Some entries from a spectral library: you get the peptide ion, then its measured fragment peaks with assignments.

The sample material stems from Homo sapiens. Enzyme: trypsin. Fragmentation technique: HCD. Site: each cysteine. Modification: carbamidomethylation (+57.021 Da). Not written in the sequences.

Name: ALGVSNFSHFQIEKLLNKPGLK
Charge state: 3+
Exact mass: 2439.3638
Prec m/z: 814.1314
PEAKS
1050.59 999 = y_18++ | 129.10 730 = y_1-H2O | 157.13 703 = a_2 |
242.15 675 = b_3 | 414.27 449 = y_4 | 1128.63 441 = y_20++ |
185.13 415 = b_2 | 313.23 373 = a_4 | 136.08 352 |
1007.57 301 = y_17++ iso1 | 753.09 284 | 769.50 258 = y_7 |
245.08 256 | 876.53 219 | 877.02 216 |
1110.56 212 | 254.15 204 | 882.57 204 = y_8 |
1007.08 201 = y_17++ | 701.06 190 | 173.13 174 |
656.41 173 = y_6 | 950.05 157 = y_16++ | 1042.09 151 |
790.79 150 | 499.33 144 | 1139.72 137 = y_10 |
143.12 136 = internal-LG-CO | 1010.69 129 | 183.15 121 |
808.47 119 = parent-NH3+++ | 753.43 118 | 770.51 118 |
833.00 115 = y_14++ | 1120.64 114 = y_20-NH3++ iso1 | 922.99 104 |
833.51 91 | 700.73 71 | 341.22 70 = b_4 |
784.50 66 | 327.20 66 | 986.54 64 |
1120.13 63 = y_20-NH3++ | 1121.12 63 | 764.47 62 = y_13++ |
999.06 61 | 1056.10 60 | 342.13 60 |
1110.07 59 | 836.45 58 = b_15++ | 1060.58 58 |
841.95 57 | 673.34 57 | 977.48 57 |
774.40 57 | 157.10 56 = internal-GV | 201.13 56 |
244.17 56 | 979.51 56 | 226.16 55 = internal-KP |
542.37 55 = y_5 | 1101.13 55 | 655.33 55 |
171.11 54 = internal-LG
Match probability: 99%

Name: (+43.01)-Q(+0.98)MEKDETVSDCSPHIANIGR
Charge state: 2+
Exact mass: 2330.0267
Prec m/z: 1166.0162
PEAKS
1326.62 999 = y_12 | 530.30 798 = y_5 | 1101.57 639 |
1134.02 619 | 877.50 593 = y_8 | 1124.56 574 = y_10 |
1526.74 393 = y_14 | 1425.69 378 = y_13 | 1770.81 350 = y_16 |
1655.78 290 = y_15 | 1099.56 279 | 304.10 259 = b_2 |
459.27 258 = y_4 | 232.14 251 = y_2 | 964.53 238 = y_9 |
1239.59 219 = y_11 | 643.39 212 = y_6 | 1102.54 211 |
1125.01 207 | 612.26 191 | 676.26 183 = b_5 |
1125.54 178 | 129.10 152 | 594.25 138 |
1084.53 138 | 780.45 129 = y_7 | 240.13 124 = internal-EK-H2O |
1157.01 112 = parent-H2O++ | 1037.49 111 | 433.14 111 = b_3 |
741.31 105 | 175.12 105 = y_1 | 240.10 103 |
1091.50 103 | 1148.52 103 | 1058.54 97 |
949.95 93 = y_17++ | 1737.73 92 | 415.13 89 = b_3-H2O |
1111.51 87 | 805.30 83 = b_6 | 1637.76 82 = y_15-H2O |
345.22 82 = y_3 | 1143.48 81 | 1709.73 78 |
1624.64 77 | 1147.54 74 | 1051.55 74 |
1309.61 72 | 1035.49 69 | 1122.55 64 |
1116.52 62 | 573.29 60 | 658.25 57 = b_5-H2O |
888.34 57 = b_7-H2O | 1773.74 56 | 369.14 56 |
258.14 55 = internal-EK | 1509.71 54 = y_14-NH3 | 213.09 54 |
1150.52 53 | 1752.79 53 = y_16-H2O | 1308.60 52 |
1107.54 52 = y_10-NH3
Match probability: 99%